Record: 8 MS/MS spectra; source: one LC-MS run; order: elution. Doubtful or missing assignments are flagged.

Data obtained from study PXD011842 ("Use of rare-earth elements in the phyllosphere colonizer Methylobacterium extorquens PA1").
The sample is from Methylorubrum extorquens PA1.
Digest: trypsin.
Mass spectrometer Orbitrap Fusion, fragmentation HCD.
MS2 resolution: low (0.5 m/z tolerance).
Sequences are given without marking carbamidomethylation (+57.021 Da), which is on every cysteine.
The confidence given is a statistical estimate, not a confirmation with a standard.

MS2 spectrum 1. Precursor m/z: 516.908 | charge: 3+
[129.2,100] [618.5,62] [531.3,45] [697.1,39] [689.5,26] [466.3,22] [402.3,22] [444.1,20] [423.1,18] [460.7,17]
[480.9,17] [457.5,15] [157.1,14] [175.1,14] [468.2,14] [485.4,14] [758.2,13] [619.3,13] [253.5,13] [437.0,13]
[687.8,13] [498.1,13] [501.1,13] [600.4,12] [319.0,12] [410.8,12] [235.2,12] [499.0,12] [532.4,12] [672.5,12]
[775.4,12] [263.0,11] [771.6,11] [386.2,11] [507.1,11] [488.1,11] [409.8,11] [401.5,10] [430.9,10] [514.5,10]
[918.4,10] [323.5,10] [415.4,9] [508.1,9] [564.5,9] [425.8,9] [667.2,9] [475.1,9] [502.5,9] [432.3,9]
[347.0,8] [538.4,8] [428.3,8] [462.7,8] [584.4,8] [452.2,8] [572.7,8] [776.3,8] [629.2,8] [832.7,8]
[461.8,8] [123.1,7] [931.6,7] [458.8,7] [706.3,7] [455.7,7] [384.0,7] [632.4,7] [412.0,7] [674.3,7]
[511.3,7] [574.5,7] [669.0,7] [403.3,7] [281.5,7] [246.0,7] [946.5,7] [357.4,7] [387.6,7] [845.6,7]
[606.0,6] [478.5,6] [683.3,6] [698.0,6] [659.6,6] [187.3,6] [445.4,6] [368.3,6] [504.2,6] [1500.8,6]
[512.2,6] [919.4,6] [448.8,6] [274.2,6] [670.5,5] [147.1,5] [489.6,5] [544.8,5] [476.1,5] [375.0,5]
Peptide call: TDDGGDGRARGTAGSR (prob. 30%)
Precursor neutral mass: 1547.702 Da
Marked peaks: 618.5 b7, 531.3 y6-NH3, 466.3 y9^2+, 423.1 b9^2+, 157.1 y1-H2O, 175.1 y1, 619.3 b7 isotope, 687.8 b15^2+, 501.1 b10^2+, 600.4 y13-H2O^2+ or b7-H2O, 319.0 y3, 532.4 y6-NH3 isotope, 775.4 y8, 667.2 y14^2+, 428.3 b5-H2O, 931.6 y9

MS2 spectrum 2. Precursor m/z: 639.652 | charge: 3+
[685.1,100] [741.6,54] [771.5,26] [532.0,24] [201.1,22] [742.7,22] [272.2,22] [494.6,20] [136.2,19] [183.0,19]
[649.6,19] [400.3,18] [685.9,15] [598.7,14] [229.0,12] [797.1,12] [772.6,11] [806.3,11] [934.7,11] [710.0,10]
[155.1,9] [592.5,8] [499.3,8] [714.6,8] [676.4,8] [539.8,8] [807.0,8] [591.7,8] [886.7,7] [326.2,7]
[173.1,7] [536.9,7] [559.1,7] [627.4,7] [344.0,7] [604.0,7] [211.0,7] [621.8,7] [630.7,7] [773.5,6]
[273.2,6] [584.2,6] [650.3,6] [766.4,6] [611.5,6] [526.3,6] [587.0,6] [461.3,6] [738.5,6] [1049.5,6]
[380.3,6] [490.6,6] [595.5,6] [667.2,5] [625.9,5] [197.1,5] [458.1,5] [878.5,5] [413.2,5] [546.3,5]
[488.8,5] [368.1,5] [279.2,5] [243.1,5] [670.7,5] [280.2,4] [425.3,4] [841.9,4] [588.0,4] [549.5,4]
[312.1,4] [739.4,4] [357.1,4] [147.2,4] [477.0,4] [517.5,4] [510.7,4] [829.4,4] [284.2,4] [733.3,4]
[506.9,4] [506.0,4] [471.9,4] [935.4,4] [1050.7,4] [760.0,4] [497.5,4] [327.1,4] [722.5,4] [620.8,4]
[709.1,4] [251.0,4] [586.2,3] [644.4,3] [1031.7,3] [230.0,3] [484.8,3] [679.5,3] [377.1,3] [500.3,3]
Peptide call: unassigned
Precursor neutral mass: 1915.934 Da

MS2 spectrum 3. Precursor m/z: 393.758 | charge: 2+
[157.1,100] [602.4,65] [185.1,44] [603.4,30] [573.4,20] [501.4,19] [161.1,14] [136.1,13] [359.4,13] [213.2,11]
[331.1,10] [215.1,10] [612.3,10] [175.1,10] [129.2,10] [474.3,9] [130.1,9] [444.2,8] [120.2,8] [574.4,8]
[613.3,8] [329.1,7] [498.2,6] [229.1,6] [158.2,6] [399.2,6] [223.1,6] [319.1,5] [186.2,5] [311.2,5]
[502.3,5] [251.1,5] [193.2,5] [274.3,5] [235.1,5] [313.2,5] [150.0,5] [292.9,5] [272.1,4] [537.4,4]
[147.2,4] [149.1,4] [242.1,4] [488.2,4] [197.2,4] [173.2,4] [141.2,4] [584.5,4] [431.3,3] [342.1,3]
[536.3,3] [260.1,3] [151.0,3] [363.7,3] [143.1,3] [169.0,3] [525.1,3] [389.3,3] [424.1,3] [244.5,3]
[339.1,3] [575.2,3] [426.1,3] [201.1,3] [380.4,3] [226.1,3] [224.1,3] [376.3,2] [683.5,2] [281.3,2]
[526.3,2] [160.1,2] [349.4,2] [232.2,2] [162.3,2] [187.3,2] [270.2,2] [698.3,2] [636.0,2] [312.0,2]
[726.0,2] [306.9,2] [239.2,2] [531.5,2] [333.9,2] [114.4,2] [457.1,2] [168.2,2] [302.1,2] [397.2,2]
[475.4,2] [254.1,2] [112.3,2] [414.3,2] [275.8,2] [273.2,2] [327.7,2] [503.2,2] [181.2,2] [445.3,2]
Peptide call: ALQTILK (prob. 45%)
Precursor neutral mass: 785.501 Da
Marked peaks: 157.1 a2, 602.4 y5, 185.1 b2, 603.4 y5 isotope, 612.3 a6, 129.2 y1-H2O, 474.3 y4, 313.2 b3, 147.2 y1, 260.1 y2, 475.4 y4 isotope, 414.3 b4

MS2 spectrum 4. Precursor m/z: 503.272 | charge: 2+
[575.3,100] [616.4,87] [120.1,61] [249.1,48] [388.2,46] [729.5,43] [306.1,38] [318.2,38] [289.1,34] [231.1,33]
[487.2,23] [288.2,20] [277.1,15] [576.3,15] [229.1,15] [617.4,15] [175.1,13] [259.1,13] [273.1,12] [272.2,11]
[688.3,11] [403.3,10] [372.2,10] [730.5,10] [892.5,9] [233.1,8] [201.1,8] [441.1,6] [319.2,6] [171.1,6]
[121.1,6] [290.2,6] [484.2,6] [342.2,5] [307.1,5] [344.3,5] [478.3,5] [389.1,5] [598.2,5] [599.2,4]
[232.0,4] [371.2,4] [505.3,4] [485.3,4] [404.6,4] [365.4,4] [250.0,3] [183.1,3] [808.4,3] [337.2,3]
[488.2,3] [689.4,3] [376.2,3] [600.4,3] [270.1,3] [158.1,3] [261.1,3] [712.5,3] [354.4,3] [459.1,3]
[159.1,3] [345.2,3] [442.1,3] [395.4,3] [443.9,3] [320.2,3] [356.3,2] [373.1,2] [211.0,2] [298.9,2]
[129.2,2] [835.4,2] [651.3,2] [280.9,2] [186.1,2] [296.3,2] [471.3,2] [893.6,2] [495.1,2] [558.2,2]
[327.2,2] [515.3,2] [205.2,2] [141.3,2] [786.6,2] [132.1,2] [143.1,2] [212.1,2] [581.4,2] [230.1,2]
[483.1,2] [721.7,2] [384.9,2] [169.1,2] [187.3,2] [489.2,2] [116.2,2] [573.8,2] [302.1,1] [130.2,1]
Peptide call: EFLDLVNR (prob. 95%)
Precursor neutral mass: 1004.529 Da
Marked peaks: 616.4 y5, 120.1 immonium F, 249.1 a2, 388.2 y3, 729.5 y6, 289.1 y2, 487.2 b4-H2O, 277.1 b2, 617.4 y5 isotope, 175.1 y1, 259.1 b2-H2O, 272.2 y2-NH3, 372.2 b3-H2O, 730.5 y6 isotope, 389.1 y3 isotope, 598.2 y5-H2O, 371.2 y3-NH3, 505.3 b4, 488.2 b4-H2O isotope, 158.1 y1-NH3, 712.5 y6-NH3, 373.1 b3-H2O isotope

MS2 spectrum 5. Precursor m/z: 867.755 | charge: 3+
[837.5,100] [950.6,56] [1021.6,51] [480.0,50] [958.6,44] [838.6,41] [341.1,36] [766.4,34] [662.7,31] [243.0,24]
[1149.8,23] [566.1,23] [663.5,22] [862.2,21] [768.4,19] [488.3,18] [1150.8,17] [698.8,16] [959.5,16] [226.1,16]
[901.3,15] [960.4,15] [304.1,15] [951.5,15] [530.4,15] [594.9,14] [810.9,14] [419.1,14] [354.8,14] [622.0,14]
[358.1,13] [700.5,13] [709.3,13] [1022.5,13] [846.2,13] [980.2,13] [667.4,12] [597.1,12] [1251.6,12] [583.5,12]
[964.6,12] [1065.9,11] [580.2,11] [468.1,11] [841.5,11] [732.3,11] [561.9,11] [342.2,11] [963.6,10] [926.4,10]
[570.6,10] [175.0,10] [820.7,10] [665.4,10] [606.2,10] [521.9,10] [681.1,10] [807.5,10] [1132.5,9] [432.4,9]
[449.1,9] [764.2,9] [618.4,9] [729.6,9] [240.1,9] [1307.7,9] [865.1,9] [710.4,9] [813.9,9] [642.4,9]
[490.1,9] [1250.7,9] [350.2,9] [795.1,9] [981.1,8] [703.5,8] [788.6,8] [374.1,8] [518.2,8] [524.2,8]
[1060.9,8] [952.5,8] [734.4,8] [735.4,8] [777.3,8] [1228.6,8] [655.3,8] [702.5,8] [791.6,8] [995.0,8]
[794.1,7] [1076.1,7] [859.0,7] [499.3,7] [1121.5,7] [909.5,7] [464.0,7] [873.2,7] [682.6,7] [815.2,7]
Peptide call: RLAPAAEQPQDFAFTPENADWAR (prob. 98%)
Protein: NADH-quinone oxidoreductase subunit NuoE (nuoE, A0AAX3WI28); Precursor neutral mass: 2600.243 Da
Marked peaks: 837.5 b8, 480.0 y8^2+, 958.6 y8, 838.6 b8 isotope, 341.1 b3, 662.7 b12^2+, 959.5 y8 isotope, 530.4 y9^2+ or y4-NH3, 709.3 b7, 468.1 b9^2+, 732.3 y6, 175.0 y1, 432.4 y3, 618.4 y5

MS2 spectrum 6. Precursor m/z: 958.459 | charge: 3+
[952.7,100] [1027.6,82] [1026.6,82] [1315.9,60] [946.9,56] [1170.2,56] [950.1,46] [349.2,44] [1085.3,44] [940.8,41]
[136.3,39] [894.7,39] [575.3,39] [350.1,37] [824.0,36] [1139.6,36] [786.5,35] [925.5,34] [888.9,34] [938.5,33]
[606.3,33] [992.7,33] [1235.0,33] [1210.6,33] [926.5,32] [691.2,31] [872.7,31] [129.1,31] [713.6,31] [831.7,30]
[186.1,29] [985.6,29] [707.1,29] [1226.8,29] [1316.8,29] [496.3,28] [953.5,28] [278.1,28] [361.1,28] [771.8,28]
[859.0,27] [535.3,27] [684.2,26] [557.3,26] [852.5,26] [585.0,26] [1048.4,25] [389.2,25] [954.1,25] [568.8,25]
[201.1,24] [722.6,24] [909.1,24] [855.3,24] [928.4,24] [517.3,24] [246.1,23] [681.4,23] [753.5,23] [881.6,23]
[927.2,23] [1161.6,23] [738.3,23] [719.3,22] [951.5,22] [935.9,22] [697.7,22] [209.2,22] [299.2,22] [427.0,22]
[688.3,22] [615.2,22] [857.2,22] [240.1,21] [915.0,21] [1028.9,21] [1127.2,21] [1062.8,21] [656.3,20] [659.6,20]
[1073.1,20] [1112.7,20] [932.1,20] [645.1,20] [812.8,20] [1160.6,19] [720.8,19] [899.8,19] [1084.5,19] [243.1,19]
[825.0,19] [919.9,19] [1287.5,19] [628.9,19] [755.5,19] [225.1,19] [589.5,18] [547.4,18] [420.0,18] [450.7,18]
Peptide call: no reliable match
Precursor neutral mass: 2872.355 Da

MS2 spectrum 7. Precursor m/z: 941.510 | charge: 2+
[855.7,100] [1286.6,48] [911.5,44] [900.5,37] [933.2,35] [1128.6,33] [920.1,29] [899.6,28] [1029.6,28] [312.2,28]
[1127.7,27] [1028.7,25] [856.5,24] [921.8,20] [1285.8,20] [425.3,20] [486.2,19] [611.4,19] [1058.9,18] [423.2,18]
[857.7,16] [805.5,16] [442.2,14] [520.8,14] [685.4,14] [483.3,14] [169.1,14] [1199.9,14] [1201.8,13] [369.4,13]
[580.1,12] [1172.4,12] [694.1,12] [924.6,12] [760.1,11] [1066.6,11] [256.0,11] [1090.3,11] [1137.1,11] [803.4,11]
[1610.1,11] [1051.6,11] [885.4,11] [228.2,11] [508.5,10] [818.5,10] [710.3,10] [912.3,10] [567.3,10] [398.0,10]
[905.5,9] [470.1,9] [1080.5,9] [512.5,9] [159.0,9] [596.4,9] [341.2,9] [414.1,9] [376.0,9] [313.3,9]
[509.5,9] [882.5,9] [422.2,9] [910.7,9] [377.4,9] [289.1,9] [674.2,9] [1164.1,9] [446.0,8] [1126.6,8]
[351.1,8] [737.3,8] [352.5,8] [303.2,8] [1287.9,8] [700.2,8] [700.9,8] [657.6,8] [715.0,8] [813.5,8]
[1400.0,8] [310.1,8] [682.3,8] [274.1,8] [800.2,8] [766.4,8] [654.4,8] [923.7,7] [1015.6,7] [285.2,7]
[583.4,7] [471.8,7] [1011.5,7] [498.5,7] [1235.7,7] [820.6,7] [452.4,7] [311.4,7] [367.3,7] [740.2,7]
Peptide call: no reliable match
Precursor neutral mass: 1881.005 Da

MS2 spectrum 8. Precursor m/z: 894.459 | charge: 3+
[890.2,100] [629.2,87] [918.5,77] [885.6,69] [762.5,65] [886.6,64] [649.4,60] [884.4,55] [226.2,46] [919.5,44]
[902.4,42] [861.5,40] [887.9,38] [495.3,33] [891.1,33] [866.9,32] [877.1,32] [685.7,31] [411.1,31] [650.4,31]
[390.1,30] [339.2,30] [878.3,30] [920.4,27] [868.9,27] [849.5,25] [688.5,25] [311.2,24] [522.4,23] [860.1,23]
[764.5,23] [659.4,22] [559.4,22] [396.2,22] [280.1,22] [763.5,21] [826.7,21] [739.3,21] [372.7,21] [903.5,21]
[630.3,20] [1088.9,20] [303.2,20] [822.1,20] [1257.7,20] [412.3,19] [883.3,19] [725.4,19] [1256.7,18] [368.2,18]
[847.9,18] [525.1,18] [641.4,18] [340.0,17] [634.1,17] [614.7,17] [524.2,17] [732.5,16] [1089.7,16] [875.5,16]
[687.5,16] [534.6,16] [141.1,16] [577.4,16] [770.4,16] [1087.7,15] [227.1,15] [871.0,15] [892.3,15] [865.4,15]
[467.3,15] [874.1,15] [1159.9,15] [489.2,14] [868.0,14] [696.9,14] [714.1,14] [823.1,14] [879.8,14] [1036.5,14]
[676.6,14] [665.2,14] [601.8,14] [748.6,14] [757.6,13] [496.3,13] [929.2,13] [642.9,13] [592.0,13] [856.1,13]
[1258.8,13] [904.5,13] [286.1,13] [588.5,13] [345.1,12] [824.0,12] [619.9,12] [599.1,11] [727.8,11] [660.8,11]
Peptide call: no reliable match
Precursor neutral mass: 2680.355 Da